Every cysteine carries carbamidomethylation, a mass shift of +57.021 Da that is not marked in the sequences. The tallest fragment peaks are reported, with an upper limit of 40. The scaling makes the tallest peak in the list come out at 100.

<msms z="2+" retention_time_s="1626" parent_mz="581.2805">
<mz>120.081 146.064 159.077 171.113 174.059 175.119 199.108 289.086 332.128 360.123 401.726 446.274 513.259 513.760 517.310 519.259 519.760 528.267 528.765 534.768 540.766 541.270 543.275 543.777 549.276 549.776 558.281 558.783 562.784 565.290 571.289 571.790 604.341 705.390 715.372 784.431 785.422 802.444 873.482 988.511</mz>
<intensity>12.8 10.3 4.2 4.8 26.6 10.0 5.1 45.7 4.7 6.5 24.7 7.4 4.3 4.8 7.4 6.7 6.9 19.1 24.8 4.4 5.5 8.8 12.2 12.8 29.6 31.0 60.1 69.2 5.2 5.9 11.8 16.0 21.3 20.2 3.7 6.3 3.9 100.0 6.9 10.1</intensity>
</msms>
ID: [Acetyl]-MDAPTSAAVTR, near certain, 99%
Monoisotopic mass: 1160.5496 Da
Intensity explained: 48%
Precursor neutral mass: 1160.546 Da
Order not shown by the fragments: A8-T10
Peaks accounted for: y(1) 175.119, y(4) 446.274, y(5) 517.310, y(6) 604.341, y(7) 705.390, y(8) 802.444, y(8)^2 401.726, y(9) 873.482, y(10) 988.511, b(1) 174.059, b(2) 289.086, b(3) 360.123, y(8)-H2O 784.431, y(8)-NH3 785.422, a(1) 146.064, a(3) 332.128, int. SA 159.077, int. AV 171.113, int. PT 199.108

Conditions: This sample is of Homo sapiens origin. The digest was prepared with trypsin. The experiment used HCD for fragmentation.